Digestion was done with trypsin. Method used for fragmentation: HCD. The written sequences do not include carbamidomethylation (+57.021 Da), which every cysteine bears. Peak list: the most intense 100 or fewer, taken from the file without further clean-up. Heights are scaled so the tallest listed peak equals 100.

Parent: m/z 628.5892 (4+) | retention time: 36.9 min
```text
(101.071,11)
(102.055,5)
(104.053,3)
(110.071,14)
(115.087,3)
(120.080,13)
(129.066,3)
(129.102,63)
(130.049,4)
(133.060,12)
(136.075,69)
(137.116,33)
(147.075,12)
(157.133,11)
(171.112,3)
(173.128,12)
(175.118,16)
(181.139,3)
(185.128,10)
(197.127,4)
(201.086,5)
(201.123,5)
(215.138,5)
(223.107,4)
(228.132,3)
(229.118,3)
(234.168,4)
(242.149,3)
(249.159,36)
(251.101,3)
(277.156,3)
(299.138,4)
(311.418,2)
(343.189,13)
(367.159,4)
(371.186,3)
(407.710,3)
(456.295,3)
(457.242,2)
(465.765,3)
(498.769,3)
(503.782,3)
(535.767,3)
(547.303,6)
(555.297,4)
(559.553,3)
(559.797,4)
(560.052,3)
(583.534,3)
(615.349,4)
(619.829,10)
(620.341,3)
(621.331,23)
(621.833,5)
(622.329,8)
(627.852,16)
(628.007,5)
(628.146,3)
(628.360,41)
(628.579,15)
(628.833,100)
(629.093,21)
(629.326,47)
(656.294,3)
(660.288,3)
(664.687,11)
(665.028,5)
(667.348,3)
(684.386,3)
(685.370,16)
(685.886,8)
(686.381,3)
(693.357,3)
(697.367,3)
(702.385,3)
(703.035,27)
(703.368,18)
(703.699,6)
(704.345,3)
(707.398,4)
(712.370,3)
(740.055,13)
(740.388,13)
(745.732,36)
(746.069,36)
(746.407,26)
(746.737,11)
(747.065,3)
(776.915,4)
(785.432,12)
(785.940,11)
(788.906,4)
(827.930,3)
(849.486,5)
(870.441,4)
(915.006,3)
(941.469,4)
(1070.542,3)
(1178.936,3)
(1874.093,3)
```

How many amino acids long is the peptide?
20 residues in total.

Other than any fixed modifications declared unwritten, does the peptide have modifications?
The answer is no.

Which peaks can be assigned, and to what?
* 175.118 = y1+ +R
* 685.370 = y5+
* 343.189 = y5++
* 407.710 = y6++ +E
* 621.331 = y10++
* 785.432 = y13++ +SIK
* 849.486 = y14++ +K
* 915.006 = y15++ +M
* 664.687 = y16+++ +Y
* 703.035 = y17+++ +D
* 745.732 = y18+++ +K
* 559.553 = y18++++
* 277.156 = b2+ +YI
* 776.915 = y13-NH3++
* 249.159 = a2+
* 173.128 = int SI-CO
* 201.123 = int SI
* 101.071 = imm. Q
* 102.055 = imm. E
* 104.053 = imm. M
* 136.075 = imm. Y
* 621.833 = y10++ M+1
* 703.368 = y17+++ M+1
* 703.699 = y17+++ M+2
* 746.069 = y18+++ M+1
* 746.407 = y18+++ M+2
* 746.737 = y18+++ M+3
* 785.940 = y13++ M+1

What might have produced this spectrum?
YIKDYMKSIKGKLEEQRPER
Estimated probability: 99%
Could also be: n/a